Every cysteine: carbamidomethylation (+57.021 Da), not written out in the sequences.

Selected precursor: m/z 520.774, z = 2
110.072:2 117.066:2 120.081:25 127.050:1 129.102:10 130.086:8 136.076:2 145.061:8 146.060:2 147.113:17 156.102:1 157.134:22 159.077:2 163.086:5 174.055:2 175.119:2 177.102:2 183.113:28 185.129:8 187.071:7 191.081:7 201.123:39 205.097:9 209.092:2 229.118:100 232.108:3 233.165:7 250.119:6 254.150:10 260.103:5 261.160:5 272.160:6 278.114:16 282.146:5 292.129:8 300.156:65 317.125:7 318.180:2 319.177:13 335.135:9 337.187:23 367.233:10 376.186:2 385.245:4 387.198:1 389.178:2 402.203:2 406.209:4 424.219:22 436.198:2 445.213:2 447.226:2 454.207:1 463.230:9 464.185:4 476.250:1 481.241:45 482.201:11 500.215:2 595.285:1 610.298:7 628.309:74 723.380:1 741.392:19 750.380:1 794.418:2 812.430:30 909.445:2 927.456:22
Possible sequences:
* LDALFGSW[+3.9949]K | strong
Mods: oxidation to kynurenine on W8 | Molecular formula: C49H73N11O14 | Calculated mass: 1039.5338 Da | Share of listed intensity explained: 87% | Bonds covered: 8 of 8 | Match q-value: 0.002 | Source protein: LOW QUALITY PROTEIN: 60S ribosomal protein L4 (LOC118281114, A0A9R0F2P5) | Position in protein: 258-266 | Precursor neutral mass: 1039.533 Da | Stretches of unproven order: none
Marked peaks: 229.118 = b2, 628.309 = y5, 300.156 = b3, 481.241 = y4, 201.123 = a2, 812.430 = y7, 120.081 = imm. F, 337.187 = y2, 927.456 = y8, 157.134 = int. AL-CO, 424.219 = y3, 741.392 = y6, 147.113 = y1, 278.114 = int. SW[+3.9949], 319.177 = y2-H2O, 482.201 = int. FGSW[+3.9949], 129.102 = y1-H2O, 205.097 = int. FG, 463.230 = y4-H2O, 335.135 = int. GSW[+3.9949], 292.129 = int. FGS, 130.086 = y1-NH3, 185.129 = int. AL, 145.061 = int. GS, 317.125 = int. GSW[+3.9949]-H2O, 610.298 = y5-H2O, 233.165 = int. LF-CO, 187.071 = int. DA, 250.119 = int. SW[+3.9949]-CO, 272.160 = a3, 260.103 = int. SW[+3.9949]-H2O, 261.160 = int. LF, 282.146 = b3-H2O, 406.209 = y3-H2O, 909.445 = y8-H2O, 794.418 = y7-H2O, 159.077 = int. DA-CO, 117.066 = int. GS-CO, 318.180 = int. LFG, 447.226 = int. DALF, 177.102 = int. FG-CO, 723.380 = y6-H2O, 127.050 = int. GS-H2O

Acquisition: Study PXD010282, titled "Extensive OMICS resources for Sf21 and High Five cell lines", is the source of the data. The study's record names Spodoptera frugiperda and Trichoplusia ni. Conditions of this sample: strain: Sf21; material: cells; extract: tryptic peptides, high pH reversed-phase prefractionated; method: MaxQuant Andromeda peak list, HCD FTMS. Proteins were digested with trypsin. Fragments with a clear isotope pattern were recalculated as singly charged ions.